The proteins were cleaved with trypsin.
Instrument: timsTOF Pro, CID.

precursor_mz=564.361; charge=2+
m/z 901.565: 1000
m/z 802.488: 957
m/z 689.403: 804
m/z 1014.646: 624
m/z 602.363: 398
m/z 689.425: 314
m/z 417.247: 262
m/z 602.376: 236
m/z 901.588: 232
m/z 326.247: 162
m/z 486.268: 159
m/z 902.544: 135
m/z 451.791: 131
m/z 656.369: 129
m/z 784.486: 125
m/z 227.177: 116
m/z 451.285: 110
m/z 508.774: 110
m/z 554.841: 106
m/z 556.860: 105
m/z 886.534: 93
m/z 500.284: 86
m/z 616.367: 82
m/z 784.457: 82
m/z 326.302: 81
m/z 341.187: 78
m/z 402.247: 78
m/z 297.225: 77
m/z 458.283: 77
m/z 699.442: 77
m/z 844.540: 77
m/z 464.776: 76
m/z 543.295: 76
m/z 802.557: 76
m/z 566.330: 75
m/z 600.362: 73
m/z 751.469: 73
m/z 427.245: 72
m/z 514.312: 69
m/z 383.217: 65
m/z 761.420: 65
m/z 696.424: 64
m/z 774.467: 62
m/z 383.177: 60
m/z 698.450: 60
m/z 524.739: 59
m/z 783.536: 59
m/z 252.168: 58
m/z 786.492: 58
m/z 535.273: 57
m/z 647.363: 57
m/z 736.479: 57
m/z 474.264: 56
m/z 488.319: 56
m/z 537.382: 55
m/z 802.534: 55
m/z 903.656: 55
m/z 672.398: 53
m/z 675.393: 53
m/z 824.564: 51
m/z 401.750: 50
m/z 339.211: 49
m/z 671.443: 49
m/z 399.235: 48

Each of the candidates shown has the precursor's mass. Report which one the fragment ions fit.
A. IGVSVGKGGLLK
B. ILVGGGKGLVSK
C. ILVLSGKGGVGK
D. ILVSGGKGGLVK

(C)

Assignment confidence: 99%
Peak annotations: 417.247 -> y5, 602.363 -> y7, 689.403 -> y8, 802.488 -> y9, 401.750 -> y9++, 901.565 -> y10, 451.285 -> y10++, 1014.646 -> y11, 227.177 -> b2, 326.247 -> b3, 784.457 -> y9-H2O, 751.469 -> b8-NH3